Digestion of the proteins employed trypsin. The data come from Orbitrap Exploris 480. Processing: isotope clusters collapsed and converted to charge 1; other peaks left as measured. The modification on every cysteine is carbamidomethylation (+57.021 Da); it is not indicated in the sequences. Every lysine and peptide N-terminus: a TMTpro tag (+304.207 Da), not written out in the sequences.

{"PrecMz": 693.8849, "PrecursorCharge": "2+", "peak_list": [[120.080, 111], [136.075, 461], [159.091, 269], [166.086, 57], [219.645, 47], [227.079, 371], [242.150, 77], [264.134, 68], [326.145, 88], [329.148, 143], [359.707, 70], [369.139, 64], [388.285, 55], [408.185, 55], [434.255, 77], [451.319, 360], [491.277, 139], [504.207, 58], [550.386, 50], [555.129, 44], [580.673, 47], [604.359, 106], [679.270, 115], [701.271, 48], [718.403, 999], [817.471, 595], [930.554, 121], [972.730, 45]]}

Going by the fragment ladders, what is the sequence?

Given a precursor m/z of 693.8849 and a charge of 2+, the neutral mass equals 1385.755 Da.

b fragments, read from the N-terminus, starting with one proton (1.007):
b1 434.255: +433.248 = E with the terminal +304.21
b2 491.277: +57.022 = G
b3 604.359: +113.082 = L/I
b4 718.403: +114.044 = N
b5 817.471: +99.068 = V
b6 930.554: +113.083 = L/I
How far from the last b ion to MH+ minus water? 438.20 = an unresolved gap

Partial sequence: EGLNVL[438.20]. Read L as L or I.

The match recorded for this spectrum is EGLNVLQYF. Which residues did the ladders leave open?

438.20 Da is QYF, whose residues add up to 438.190.
The peptide's calculated mass is 1385.752 Da.

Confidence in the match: 0.99
Labelled peaks: 718.40 = b(4), 817.47 = b(5), 136.08 = Y immonium, 329.15 = y(2), 491.28 = b(2), 930.55 = b(6), 120.08 = F immonium, 604.36 = b(3), 434.26 = b(1), 242.15 = int LQ, 166.09 = y(1)